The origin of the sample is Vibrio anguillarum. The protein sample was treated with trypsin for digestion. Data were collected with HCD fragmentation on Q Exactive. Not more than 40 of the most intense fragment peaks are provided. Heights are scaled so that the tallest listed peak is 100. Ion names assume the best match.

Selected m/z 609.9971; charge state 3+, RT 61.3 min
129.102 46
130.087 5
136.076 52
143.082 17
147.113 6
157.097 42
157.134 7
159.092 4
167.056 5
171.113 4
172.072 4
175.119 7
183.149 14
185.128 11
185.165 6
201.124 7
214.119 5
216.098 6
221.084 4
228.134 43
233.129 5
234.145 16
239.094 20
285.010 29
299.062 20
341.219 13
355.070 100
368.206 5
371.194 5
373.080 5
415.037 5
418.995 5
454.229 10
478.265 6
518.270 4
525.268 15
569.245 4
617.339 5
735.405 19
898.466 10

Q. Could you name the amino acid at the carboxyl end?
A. Lysine, written K.

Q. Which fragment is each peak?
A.
129.102 a1
130.087 y1-NH3
136.076 imm Y
147.113 y1
157.097 b1
157.134 int AI-CO
172.072 int GN
185.128 int AI
216.098 int NT
228.134 b2
234.145 y2
341.219 b3
368.206 y7^2+
454.229 y4
525.268 y5
735.405 y7
898.466 y8

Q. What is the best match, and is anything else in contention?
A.
  (+43.01)-LAIAGNTFVYPIAGYSK [fairly confident, 90%]

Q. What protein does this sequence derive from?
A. Lipoprotein (PL14_05140, A0ABD4QSH0), residues 103 to 119 (shared; other genes: 1).

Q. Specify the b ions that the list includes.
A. b1, b2 and b3.

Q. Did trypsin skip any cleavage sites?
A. No site was missed.